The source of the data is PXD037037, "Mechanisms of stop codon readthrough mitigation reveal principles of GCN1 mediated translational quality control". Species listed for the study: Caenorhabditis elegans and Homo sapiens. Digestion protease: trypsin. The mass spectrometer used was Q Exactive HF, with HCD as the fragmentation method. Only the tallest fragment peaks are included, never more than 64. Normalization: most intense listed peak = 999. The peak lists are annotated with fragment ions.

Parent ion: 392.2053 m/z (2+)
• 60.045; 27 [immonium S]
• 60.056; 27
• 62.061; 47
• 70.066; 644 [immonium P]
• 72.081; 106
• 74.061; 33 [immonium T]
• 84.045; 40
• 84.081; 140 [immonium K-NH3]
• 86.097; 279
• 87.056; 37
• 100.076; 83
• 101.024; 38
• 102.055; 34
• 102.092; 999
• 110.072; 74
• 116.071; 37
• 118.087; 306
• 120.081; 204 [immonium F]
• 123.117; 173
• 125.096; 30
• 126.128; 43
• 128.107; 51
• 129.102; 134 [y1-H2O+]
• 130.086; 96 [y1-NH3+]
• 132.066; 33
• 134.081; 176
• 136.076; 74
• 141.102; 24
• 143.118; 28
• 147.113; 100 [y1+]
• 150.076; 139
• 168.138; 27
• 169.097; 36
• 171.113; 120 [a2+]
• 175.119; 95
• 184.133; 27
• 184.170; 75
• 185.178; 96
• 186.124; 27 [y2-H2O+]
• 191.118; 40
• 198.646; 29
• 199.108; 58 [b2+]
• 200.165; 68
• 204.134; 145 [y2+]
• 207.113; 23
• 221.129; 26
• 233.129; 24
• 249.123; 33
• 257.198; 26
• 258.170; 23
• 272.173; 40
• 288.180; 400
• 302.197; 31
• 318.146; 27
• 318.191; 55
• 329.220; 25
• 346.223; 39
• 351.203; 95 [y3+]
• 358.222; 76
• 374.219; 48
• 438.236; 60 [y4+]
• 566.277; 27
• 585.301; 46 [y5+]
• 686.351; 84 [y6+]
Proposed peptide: PTFSFGK
Probability correct: 95%
Chemical formula: C38H54N8O10
Monoisotopic mass: 782.3963 Da
Error: -0.3 ppm
Cleavages seen: 6 of 6
From protein: Nuclear Pore complex Protein (npp-9, Q86G90)
Taxon: Caenorhabditis elegans